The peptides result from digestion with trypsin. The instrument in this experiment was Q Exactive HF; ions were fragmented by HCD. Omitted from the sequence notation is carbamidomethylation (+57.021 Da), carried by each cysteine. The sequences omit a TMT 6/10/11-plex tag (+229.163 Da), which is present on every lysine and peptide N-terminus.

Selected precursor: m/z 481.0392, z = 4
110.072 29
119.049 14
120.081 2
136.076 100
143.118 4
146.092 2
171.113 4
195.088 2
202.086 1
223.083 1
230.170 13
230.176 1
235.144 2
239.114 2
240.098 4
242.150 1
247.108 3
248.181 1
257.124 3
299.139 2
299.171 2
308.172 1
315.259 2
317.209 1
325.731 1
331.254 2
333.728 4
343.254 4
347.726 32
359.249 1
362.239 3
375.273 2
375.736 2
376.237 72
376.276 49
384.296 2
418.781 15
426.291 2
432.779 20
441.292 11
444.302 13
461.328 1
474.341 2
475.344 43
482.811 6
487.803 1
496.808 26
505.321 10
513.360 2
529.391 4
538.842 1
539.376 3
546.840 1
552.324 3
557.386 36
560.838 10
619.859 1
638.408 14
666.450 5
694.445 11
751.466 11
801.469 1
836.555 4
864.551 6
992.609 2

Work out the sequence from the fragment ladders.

The neutral mass of the precursor (m/z 481.0392, 4+) is 1920.128 Da.

y series, reading in from the C-terminus, initial value water plus a proton (19.018):
y1 376.276: +357.258 = K(+229.16)
y2 475.344: +99.068 = V
y3 638.408: +163.064 = Y
y4 801.469: +163.061 = Y
The whole peptide (MH+) lies 1119.67 above the last y ion, matching residues left unassigned

b ions: N-terminus first, starting mass one proton (1.007):
b1 343.254: +342.247 = L/I with the terminal +229.16
b2 444.302: +101.048 = T
b3 557.386: +113.084 = L/I
b4 694.445: +137.059 = H
b5 751.466: +57.021 = G
b6 864.551: +113.085 = L/I
b7 992.609: +128.058 = Q

Joining the ladders at b 992.609 and y 801.469: 128.06 = Q

Peptide match LTLHGLQQYYVK; calc. mass 1920.124 Da. These steps cannot tell L from I.

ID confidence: almost certain
Peak annotations:
immonium Y 136.076
b5²⁺ 376.237
y1 376.276
y2 475.344
b3 557.386
b4²⁺ 347.726
immonium H 110.072
b7²⁺ 496.808
b6²⁺ 432.779
y3 638.408
cleaved tag 230.170
b2 444.302
b4 694.445
b5 751.466
b8²⁺ 560.838
b6 864.551
a4 666.450
internal-GL 171.113
a6 836.555
internal-GL-CO 143.118
b1 343.254
a3 529.391
b3-H2O 539.376
internal-QQ 257.124
b8-NH3²⁺ 552.324
internal-HG 195.088
internal-GLQ 299.171
a1 315.259
b2-H2O 426.291
b7 992.609
b7-H2O²⁺ 487.803
y1-NH3 359.249
internal-LQ 242.150
internal-LHG 308.172
y4 801.469